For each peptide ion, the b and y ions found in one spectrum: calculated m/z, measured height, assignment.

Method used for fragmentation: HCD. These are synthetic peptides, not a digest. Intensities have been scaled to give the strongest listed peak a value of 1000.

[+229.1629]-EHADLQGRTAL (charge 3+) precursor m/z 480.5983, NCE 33
132.102 -- 40 [y1]
248.639 -- 340 [b2++]
284.158 -- 100 [b3++]
323.188 -- 10 [y6++]
341.672 -- 1000 [b4++]
359.213 -- 100 [b1]
379.730 -- 10 [y7++]
398.214 -- 80 [b5++]
462.243 -- 30 [b6++]
496.272 -- 210 [b2]
517.309 -- 230 [y5]
567.309 -- 20 [b3]
619.328 -- 10 [b9++]
645.368 -- 180 [y6]
654.847 -- 20 [b10++]
682.336 -- 100 [b4]
758.452 -- 80 [y7]
795.420 -- 20 [b5]
873.479 -- 70 [y8]
944.516 -- 10 [y9]

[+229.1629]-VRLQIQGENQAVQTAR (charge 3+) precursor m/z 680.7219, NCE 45
175.119 -- 1000 [y1]
243.174 -- 368 [b2++]
246.156 -- 241 [y2]
299.716 -- 80 [b3++]
329.239 -- 287 [b1]
347.204 -- 241 [y3]
363.745 -- 425 [b4++]
420.287 -- 138 [b5++]
475.262 -- 379 [y4]
484.316 -- 425 [b6++]
485.340 -- 126 [b2]
512.827 -- 310 [b7++]
574.331 -- 437 [y5]
577.348 -- 575 [b8++]
598.424 -- 448 [b3]
634.370 -- 747 [b9++]
645.368 -- 552 [y6]
698.399 -- 483 [b10++]
726.482 -- 230 [b4]
733.917 -- 161 [b11++]
773.426 -- 230 [y7]
839.566 -- 138 [b5]
887.469 -- 322 [y8]
933.523 -- 46 [b15++]
967.625 -- 115 [b6]
1016.512 -- 92 [y9]
1024.646 -- 80 [b7]
1073.533 -- 368 [y10]
1153.689 -- 138 [b8]
1201.592 -- 172 [y11]
1267.732 -- 184 [b9]
1314.676 -- 80 [y12]
1395.791 -- 23 [b10]
1442.735 -- 23 [y13]
1555.819 -- 46 [y14]

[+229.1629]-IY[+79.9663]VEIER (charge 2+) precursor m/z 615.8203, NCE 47
175.119 -- 1000 [y1]
304.162 -- 170 [y2]
343.254 -- 410 [b1]
417.246 -- 210 [y3]
546.288 -- 50 [y4]
586.284 -- 370 [b2]
645.357 -- 40 [y5]
685.352 -- 170 [b3]
814.395 -- 190 [b4]
888.386 -- 30 [y6]
927.479 -- 10 [b5]

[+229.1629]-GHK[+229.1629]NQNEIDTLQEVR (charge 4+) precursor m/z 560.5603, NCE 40
175.119 -- 530 [y1]
212.629 -- 370 [b2++]
261.174 -- 60 [b3+++]
274.187 -- 660 [y2]
287.192 -- 120 [b1]
299.189 -- 470 [b4+++]
322.690 -- 20 [y5++]
341.875 -- 440 [b5+++]
379.889 -- 530 [b6+++]
391.258 -- 680 [b3++]
403.230 -- 250 [y3]
422.903 -- 400 [b7+++]
424.251 -- 150 [b2]
448.279 -- 840 [b4++]
460.598 -- 20 [b8+++]
498.940 -- 30 [b9+++]
512.309 -- 550 [b5++]
531.289 -- 800 [y4]
569.330 -- 830 [b6++]
633.851 -- 800 [b7++]
644.373 -- 370 [y5]
690.393 -- 90 [b8++]
745.420 -- 630 [y6]
747.907 -- 340 [b9++]
798.431 -- 40 [b10++]
860.447 -- 1000 [y7]
895.551 -- 20 [b4]
908.492 -- 10 [y13++]
973.531 -- 230 [y8]
983.523 -- 60 [b13++]
1102.574 -- 50 [y9]
1216.617 -- 20 [y10]

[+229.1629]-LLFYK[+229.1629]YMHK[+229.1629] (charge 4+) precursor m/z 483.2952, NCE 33
257.171 -- 310 [y2++]
322.691 -- 60 [y3++]
343.254 -- 50 [b1]
376.276 -- 420 [y1]
404.223 -- 40 [y4++]
443.258 -- 20 [y6+++]
456.338 -- 130 [b2]
513.335 -- 570 [y2]
518.968 -- 30 [b8+++]
562.368 -- 1000 [b5++]
582.852 -- 80 [y5++]
603.407 -- 220 [b3]
643.899 -- 560 [b6++]
664.383 -- 40 [y6++]
709.420 -- 300 [b7++]
737.918 -- 20 [y7++]
766.470 -- 10 [b4]
807.438 -- 40 [y4]

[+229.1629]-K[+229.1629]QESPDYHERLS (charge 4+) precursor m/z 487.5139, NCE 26
106.050 -- 10 [y1]
110.071 -- 40 [H immonium]
321.172 -- 140 [y5++]
375.235 -- 20 [y3]
402.704 -- 620 [y6++]
422.768 -- 30 [b3++]
466.284 -- 60 [b4++]
481.926 -- 40 [b8+++]
504.278 -- 150 [y4]
508.743 -- 10 [y8++]
572.324 -- 1000 [b6++]
576.974 -- 10 [b10+++]
641.337 -- 50 [y5]
653.856 -- 100 [b7++]

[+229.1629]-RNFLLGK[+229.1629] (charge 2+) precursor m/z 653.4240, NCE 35
376.276 -- 1000 [y1]
386.271 -- 200 [b1]
433.297 -- 220 [y2]
500.314 -- 60 [b2]
546.381 -- 170 [y3]
659.465 -- 110 [y4]
760.467 -- 40 [b4]
806.534 -- 70 [y5]
873.551 -- 40 [b5]
920.577 -- 140 [y6]